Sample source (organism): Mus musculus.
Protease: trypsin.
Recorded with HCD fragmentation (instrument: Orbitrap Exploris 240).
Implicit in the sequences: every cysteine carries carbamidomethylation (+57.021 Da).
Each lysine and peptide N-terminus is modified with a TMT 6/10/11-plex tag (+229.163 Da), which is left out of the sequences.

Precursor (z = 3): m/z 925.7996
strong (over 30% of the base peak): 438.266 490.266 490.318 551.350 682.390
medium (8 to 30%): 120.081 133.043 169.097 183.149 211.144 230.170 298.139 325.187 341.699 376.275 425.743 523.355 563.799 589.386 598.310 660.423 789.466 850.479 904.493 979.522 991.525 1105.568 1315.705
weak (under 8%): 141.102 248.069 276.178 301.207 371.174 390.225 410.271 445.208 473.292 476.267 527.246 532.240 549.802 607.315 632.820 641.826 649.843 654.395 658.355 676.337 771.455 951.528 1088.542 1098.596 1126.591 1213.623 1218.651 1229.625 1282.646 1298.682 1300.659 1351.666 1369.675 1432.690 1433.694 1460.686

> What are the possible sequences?
- AHIMPAEFSSCPLNSDEAVNK, very strong

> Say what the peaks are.
y1 = 376.275, y2 = 490.318, y3 = 589.386, y4 = 660.423, y5 = 789.466, y6 = 904.493, y7 = 991.525, y8 = 1105.568, y9 = 1218.651, y10 = 1315.705, y10^2+ = 658.355, b1 = 301.207, b2 = 438.266, b3 = 551.350, b3^2+ = 276.178, b4 = 682.390, b4^2+ = 341.699, b5^2+ = 390.225, b6 = 850.479, b6^2+ = 425.743, b7 = 979.522, b7^2+ = 490.266, b8 = 1126.591, b8^2+ = 563.799, b9 = 1213.623, b9^2+ = 607.315, b10 = 1300.659, b11 = 1460.686, y2-17 = 473.292, y5-18 = 771.455, y8-17 = 1088.542, y10-17 = 1298.682, y10-17^2+ = 649.843, b9-18^2+ = 598.310, b10-18 = 1282.646, b10-18^2+ = 641.826, a2 = 410.271, a3 = 523.355, a4 = 654.395, a7 = 951.528, a8 = 1098.596, a11 = 1432.690, int PA-28 = 141.102, int PA = 169.097, int PL-28 = 183.149, int PL = 211.144, int SC = 248.069, int PAE = 298.139, int PLN = 325.187, int CPL = 371.174, int PAEF = 445.208, int PLNSD = 527.246, int PAEFS = 532.240, imm(F) = 120.081, imm(C(cam)) = 133.043, cleaved tag = 230.170, a11 13C = 1433.694

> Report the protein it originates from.
Ester hydrolase C11orf54 homolog (Q91V76), residues 216 to 236; number of other genes with the same peptide: 1.